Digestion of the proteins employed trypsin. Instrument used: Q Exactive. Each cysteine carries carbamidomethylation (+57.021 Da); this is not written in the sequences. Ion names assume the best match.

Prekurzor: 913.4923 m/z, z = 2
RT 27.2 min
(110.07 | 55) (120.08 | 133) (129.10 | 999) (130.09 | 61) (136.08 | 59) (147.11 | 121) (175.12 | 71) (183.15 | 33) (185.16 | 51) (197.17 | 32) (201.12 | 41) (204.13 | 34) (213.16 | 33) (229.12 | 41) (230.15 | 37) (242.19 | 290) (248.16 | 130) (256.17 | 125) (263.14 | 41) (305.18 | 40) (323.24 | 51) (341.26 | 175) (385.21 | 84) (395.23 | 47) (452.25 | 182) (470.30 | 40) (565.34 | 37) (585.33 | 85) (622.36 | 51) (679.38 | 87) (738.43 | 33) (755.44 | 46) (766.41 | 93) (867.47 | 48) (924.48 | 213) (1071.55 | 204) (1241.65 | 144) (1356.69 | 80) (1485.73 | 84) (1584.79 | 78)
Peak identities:
147.11 y1+
248.16 y2+
395.23 y3+
452.25 y4+
565.34 y5+
622.36 y6+
679.38 y7+
766.41 y8+
867.47 y9+
924.48 y10+
1071.55 y11+
1241.65 y13+
1356.69 y14+
1485.73 y15+
1584.79 y16+
242.19 b2+
341.26 b3+
470.30 b4+
585.33 b5+
755.44 b7+
129.10 y1-H2O+
130.09 y1-NH3+
230.15 y2-H2O+
323.24 b3-H2O+
201.12 internal VE-CO
229.12 internal VE
120.08 imm(F)
Best candidate: LKVEDGLFGTSGGIGFTK (very high, 99%)
Mods: none
Molecular formula: C83H132N20O26
Monoisotopic mass: 1824.9622 Da
Intensity explained: 84%
Cleavages seen: 15 of 17
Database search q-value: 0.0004
Measured neutral mass: 1824.970 Da
Order not shown by the fragments: L1-K2, G6-L7